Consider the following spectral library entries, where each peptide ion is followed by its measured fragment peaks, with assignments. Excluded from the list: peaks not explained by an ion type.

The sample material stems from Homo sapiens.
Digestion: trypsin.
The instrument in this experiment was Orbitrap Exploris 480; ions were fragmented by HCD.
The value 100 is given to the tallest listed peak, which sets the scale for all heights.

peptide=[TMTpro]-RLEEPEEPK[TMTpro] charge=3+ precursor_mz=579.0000
199.107;11 (EP-CO internal),
209.092;8 (EP-H2O internal),
227.102;19 (EP internal),
231.161;9 (b_1++),
274.689;19 (y_2++),
305.214;13 (cleaved tag),
352.224;20 (b_3++),
356.144;11 (EEP internal),
416.745;27 (b_4++),
451.319;33 (y_1),
461.316;8 (b_1),
465.272;9 (b_5++),
529.793;30 (b_6++),
548.372;100 (y_2),
557.372;14 (b_2-NH3),
594.314;33 (b_7++),
642.840;10 (b_8++),
659.403;14 (y_3-H2O),
677.414;9 (y_3),
686.415;23 (b_3-NH3),
703.441;16 (b_3),
789.433;38 (y_4-NH3),
804.488;21 (a_4),
815.456;33 (b_4-NH3),
832.484;32 (b_4),
1030.584;22 (a_6),
1058.578;34 (b_6),
1159.625;59 (a_7),
1187.620;48 (b_7)
Chance of being right: 99%

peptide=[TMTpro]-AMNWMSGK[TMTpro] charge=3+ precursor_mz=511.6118
117.066;2 (SG-CO internal),
145.061;2 (SG internal),
159.092;100 (Imm-W),
191.085;2 (MS-CO internal),
219.080;1 (MS internal),
305.214;7 (cleaved tag),
348.256;5 (a_1),
376.251;29 (b_1),
451.319;10 (y_1),
479.297;3 (a_2),
507.291;23 (b_2),
508.341;20 (y_2),
577.362;2 (y_3-H2O),
593.339;11 (a_3),
595.373;45 (y_3),
621.334;71 (b_3),
708.402;2 (y_4-H2O),
726.413;5 (y_4),
779.419;12 (a_4),
807.414;11 (b_4)
Chance of being right: 99%